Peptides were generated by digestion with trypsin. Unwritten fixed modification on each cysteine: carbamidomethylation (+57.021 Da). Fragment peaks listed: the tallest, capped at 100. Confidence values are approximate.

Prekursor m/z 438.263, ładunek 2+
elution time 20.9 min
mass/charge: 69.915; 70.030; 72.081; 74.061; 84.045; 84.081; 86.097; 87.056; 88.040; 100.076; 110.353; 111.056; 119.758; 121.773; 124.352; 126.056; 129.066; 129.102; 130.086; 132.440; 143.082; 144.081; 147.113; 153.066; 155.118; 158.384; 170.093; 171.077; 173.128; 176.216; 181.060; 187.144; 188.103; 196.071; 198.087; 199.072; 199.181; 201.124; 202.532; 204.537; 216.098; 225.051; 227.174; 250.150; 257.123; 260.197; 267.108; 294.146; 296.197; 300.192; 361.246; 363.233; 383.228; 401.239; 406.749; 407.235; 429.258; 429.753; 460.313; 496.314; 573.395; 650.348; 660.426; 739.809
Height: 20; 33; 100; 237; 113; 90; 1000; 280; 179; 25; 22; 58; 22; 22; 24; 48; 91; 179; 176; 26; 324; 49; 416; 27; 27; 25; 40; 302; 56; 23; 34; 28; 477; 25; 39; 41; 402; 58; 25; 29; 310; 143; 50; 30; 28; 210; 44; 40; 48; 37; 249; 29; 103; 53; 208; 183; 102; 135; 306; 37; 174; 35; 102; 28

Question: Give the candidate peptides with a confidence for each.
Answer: NTSIVTIK, probability 0.99

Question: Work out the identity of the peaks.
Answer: Imm-V at 72.081; Imm-T at 74.061; Imm-K-NH3 at 84.081; Imm-L/I at 86.097; a1 at 87.056; y1-H2O at 129.102; y1-NH3 at 130.086; y1 at 147.113; int SI-CO at 173.128; a2 at 188.103; b2-H2O at 198.087; b2-NH3 at 199.072; int SI at 201.124; b2 at 216.098; y2 at 260.197; int SIV at 300.192; y3 at 361.246; int TSIV at 401.239; precursor-H2O++ at 429.258; precursor-NH3++ at 429.753; y4 at 460.313; y5 at 573.395; y6 at 660.426

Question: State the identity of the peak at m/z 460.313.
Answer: The ion observed at m/z 460.313 is y4. It represents the last 4 residues (VTIK), charge 1+.